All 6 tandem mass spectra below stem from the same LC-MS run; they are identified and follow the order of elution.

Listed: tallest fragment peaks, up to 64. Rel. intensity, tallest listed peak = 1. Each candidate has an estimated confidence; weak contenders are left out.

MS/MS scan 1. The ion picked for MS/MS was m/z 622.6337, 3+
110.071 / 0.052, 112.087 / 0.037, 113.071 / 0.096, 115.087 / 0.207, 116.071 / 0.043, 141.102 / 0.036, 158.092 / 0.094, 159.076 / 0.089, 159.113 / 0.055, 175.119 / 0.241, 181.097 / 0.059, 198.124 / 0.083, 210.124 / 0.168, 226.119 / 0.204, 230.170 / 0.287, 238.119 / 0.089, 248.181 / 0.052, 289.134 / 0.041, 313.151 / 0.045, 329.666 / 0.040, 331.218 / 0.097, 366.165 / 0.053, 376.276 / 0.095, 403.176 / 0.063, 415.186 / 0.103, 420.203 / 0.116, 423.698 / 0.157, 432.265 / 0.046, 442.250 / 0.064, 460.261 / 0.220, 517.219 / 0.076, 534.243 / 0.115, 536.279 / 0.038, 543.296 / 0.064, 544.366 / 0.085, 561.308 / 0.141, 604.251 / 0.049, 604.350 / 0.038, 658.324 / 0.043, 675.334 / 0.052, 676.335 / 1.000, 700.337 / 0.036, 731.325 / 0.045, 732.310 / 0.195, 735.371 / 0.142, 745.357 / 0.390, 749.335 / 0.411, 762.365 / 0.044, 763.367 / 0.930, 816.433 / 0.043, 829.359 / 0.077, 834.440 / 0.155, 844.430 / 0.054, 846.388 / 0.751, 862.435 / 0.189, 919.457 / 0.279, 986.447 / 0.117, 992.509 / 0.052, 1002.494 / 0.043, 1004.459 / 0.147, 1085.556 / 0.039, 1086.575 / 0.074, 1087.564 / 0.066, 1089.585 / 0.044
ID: [+229.1629]-TETDSVGTPQSNGGMR (99%)
Marked peaks: 112.087 is imm. R-NH3, 158.092 is y1-NH3, 159.076 is internal GT, 175.119 is y1, 198.124 is internal PQ-CO, 226.119 is internal PQ, 230.170 is whole tag, 289.134 is y2-NH3, 313.151 is internal PQS, 331.218 is b1, 366.165 is y7-H2O^2+, 403.176 is y4-NH3, 415.186 is y8-NH3^2+, 420.203 is y4, 423.698 is y8^2+, 432.265 is a2, 442.250 is b2-H2O, 460.261 is b2, 517.219 is y5-NH3, 534.243 is y5, 543.296 is b3-H2O, 561.308 is b3, 604.251 is y6-NH3, 658.324 is b4-H2O, 676.335 is b4, 731.325 is y7-H2O, 732.310 is y7-NH3, 735.371 is a5, 745.357 is b5-H2O, 749.335 is y7, 763.367 is b5, 829.359 is y8-NH3, 834.440 is a6, 844.430 is b6-H2O, 846.388 is y8, 862.435 is b6, 919.457 is b7, 986.447 is y10-H2O, 1002.494 is b8-H2O, 1004.459 is y10

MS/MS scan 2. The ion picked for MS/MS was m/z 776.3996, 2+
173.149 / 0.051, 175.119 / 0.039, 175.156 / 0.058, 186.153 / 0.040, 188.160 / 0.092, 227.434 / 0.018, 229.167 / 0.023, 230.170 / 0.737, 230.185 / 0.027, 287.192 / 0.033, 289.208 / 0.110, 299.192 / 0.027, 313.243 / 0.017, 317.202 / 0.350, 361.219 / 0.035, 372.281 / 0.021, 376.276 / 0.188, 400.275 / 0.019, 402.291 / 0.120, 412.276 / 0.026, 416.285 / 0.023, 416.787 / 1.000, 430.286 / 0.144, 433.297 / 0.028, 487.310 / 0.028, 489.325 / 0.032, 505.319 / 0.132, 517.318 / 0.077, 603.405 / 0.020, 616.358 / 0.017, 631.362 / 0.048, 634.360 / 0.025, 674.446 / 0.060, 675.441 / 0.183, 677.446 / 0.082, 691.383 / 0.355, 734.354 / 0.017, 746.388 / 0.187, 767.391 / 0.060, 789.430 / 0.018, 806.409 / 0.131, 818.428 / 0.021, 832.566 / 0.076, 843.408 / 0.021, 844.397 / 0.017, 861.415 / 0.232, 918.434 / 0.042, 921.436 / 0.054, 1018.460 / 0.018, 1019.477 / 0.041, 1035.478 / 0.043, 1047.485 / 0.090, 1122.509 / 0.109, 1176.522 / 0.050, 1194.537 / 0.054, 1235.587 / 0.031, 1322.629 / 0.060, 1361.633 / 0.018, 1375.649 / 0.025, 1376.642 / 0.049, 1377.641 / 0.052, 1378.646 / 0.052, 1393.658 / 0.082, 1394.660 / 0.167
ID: [+229.1629]-SISNDDGEEK[+229.1629] (99%)
Marked peaks: 230.170 is whole tag, 289.208 is a1, 317.202 is b1, 376.276 is y1, 402.291 is a2, 412.276 is b2-H2O, 430.286 is b2, 487.310 is y2-H2O, 489.325 is a3, 505.319 is y2, 517.318 is b3, 631.362 is b4, 634.360 is y3, 691.383 is y4, 746.388 is b5, 767.391 is prec-H2O^2+, 806.409 is y5, 843.408 is b6-H2O, 861.415 is b6, 918.434 is b7, 921.436 is y6, 1018.460 is y7-NH3, 1019.477 is a8, 1035.478 is y7, 1047.485 is b8, 1122.509 is y8, 1176.522 is b9, 1235.587 is y9

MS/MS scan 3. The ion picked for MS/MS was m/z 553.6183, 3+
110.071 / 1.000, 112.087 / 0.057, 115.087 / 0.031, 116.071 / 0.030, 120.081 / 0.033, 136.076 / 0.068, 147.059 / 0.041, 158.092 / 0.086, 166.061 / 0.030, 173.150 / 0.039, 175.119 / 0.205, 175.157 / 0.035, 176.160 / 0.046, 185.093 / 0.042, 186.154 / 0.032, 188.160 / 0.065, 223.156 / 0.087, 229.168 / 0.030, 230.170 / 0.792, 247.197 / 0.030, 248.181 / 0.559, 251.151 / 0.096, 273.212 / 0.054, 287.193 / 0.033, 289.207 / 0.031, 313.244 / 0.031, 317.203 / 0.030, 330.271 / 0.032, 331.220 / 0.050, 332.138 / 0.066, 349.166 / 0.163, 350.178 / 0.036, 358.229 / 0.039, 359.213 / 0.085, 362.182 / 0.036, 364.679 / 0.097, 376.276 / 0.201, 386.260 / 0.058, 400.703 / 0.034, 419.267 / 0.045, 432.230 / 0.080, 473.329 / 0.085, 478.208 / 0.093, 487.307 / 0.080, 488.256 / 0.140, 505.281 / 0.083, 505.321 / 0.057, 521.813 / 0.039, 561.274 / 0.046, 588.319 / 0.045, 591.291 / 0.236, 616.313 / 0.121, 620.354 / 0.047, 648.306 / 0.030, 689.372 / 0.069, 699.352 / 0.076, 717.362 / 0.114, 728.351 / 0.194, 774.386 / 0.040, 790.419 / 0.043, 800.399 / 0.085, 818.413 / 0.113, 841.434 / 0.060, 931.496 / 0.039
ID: [+229.1629]-EEQTTLHLEC[+71.0371]R (90%)
Marked peaks: 110.071 is imm. H, 112.087 is imm. R-NH3, 158.092 is y1-NH3, 175.119 is y1, 223.156 is internal LH-CO, 230.170 is whole tag, 251.151 is internal LH, 331.220 is a1, 332.138 is y2-NH3, 349.166 is y2, 359.213 is b1, 364.679 is y5^2+, 478.208 is y3, 488.256 is b2, 588.319 is a3, 591.291 is y4, 616.313 is b3, 699.352 is b4-H2O, 717.362 is b4, 728.351 is y5, 790.419 is a5, 800.399 is b5-H2O, 818.413 is b5, 841.434 is y6, 931.496 is b6

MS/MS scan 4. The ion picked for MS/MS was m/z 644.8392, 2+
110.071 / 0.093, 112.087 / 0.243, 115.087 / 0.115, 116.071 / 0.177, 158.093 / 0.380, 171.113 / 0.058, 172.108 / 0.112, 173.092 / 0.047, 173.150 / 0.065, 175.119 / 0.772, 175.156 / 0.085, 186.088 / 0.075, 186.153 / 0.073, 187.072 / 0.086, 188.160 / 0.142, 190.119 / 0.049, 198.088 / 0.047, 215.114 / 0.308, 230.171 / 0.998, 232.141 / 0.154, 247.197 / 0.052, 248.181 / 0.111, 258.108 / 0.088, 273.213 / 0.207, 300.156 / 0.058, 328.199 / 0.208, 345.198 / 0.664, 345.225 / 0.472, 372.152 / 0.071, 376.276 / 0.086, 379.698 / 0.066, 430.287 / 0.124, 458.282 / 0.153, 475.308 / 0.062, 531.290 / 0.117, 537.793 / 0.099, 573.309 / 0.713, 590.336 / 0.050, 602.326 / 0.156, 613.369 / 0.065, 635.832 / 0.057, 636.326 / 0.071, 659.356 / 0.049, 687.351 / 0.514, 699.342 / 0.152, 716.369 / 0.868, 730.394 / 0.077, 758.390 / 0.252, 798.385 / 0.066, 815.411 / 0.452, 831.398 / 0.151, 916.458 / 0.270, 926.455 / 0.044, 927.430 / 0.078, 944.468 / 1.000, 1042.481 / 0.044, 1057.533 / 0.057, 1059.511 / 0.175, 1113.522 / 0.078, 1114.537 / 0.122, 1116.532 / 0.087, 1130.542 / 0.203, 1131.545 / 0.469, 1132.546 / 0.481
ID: [+229.1629]-DLDNAGELGR (99%)
Marked peaks: 112.087 is imm. R-NH3, 158.093 is y1-NH3, 171.113 is internal LG, 175.119 is y1, 186.088 is internal NA, 187.072 is internal GE, 215.114 is y2-NH3, 230.171 is whole tag, 232.141 is y2, 258.108 is internal AGE, 300.156 is internal GEL, 328.199 is y3-NH3, 345.198 is b1, 345.225 is y3, 372.152 is internal NAGE, 430.287 is a2, 458.282 is b2, 531.290 is y5, 573.309 is b3, 602.326 is y6, 635.832 is prec-H2O^2+, 636.326 is prec-NH3^2+, 659.356 is a4, 687.351 is b4, 699.342 is y7-NH3, 716.369 is y7, 730.394 is a5, 758.390 is b5, 798.385 is b6-NH3, 815.411 is b6, 831.398 is y8, 927.430 is b7-NH3, 1057.533 is b8

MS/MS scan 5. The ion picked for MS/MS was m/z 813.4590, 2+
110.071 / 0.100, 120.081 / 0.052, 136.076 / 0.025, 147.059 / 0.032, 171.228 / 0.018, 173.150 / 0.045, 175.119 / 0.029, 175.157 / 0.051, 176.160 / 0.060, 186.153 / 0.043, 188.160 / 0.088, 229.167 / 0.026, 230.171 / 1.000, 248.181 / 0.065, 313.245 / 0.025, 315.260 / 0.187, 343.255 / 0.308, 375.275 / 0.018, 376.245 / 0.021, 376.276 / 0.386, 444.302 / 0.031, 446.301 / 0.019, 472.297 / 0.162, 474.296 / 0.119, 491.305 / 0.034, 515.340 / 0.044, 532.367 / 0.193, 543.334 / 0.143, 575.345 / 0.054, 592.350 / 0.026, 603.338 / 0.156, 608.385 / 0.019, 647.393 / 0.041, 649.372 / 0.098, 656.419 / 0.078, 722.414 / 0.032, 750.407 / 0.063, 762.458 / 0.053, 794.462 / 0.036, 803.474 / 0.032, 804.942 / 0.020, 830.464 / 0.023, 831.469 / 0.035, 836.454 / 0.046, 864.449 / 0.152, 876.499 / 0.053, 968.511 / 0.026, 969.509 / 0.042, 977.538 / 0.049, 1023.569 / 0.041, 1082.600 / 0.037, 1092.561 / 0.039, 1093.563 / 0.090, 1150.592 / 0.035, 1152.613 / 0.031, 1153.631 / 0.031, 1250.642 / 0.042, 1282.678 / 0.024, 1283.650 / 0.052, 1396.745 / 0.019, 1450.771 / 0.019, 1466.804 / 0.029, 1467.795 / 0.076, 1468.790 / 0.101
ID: [+229.1629]-LMEFNLGTDK[+229.1629] (90%)
Marked peaks: 120.081 is imm. F, 230.171 is whole tag, 315.260 is a1, 343.255 is b1, 376.276 is y1, 446.301 is a2, 474.296 is b2, 491.305 is y2, 575.345 is a3, 592.350 is y3, 603.338 is b3, 649.372 is y4, 722.414 is a4, 750.407 is b4, 762.458 is y5, 804.942 is prec-NH3^2+, 836.454 is a5, 864.449 is b5, 876.499 is y6, 977.538 is b6, 1023.569 is y7, 1152.613 is y8, 1250.642 is b9, 1283.650 is y9

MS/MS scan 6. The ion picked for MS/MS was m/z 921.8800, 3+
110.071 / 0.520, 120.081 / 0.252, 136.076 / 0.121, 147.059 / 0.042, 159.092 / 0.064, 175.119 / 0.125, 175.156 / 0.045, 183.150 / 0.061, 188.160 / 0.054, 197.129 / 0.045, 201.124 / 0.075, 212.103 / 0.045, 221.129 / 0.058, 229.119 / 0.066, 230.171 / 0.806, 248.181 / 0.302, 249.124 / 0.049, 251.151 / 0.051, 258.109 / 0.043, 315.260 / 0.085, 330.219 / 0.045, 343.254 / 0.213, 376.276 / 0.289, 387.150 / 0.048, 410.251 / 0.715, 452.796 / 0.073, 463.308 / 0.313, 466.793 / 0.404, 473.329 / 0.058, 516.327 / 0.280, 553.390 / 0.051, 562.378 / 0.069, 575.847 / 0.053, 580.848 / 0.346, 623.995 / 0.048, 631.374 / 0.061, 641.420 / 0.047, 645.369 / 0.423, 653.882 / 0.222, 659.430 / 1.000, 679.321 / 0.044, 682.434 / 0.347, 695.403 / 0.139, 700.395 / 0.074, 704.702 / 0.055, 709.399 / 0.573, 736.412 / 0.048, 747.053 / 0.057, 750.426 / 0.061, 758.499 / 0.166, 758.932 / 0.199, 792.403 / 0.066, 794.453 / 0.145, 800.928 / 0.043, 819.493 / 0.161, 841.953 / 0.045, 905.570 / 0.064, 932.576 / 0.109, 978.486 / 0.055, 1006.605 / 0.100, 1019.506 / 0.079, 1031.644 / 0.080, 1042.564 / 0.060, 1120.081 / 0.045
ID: [+229.1629]-LPLEHLVEEQVAAVTFVPVSK[+229.1629] (90%)
Marked peaks: 110.071 is imm. H, 120.081 is imm. F, 197.129 is internal VP, 201.124 is internal VT, 221.129 is internal TF-CO, 229.119 is internal VE, 230.171 is whole tag, 249.124 is internal TF, 251.151 is internal HL, 258.109 is internal EQ, 315.260 is a1, 330.219 is y4^2+, 343.254 is b1, 376.276 is y1, 387.150 is internal EEQ, 410.251 is b5^2+, 463.308 is y2, 466.793 is b6^2+, 516.327 is b7^2+, 553.390 is b3, 562.378 is y3, 580.848 is b8^2+, 641.420 is y4-H2O, 645.369 is b9^2+, 659.430 is y4, 682.434 is b4, 700.395 is b10-H2O^2+, 709.399 is b10^2+, 750.426 is b11-NH3^2+, 758.499 is y5, 758.932 is b11^2+, 794.453 is b12^2+, 819.493 is b5, 905.570 is y6, 932.576 is b6, 1031.644 is b7

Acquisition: The sample was obtained from Homo sapiens. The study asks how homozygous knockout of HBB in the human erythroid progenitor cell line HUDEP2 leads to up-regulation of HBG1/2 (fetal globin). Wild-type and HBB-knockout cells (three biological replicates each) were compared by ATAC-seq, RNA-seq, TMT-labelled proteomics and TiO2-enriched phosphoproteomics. Sample details: strain: HUDEP2; material: cells; mixed conditions: wild type and HBB knockout. Protease for the digest: trypsin. Note that the data were acquired on LTQ Orbitrap with HCD fragmentation.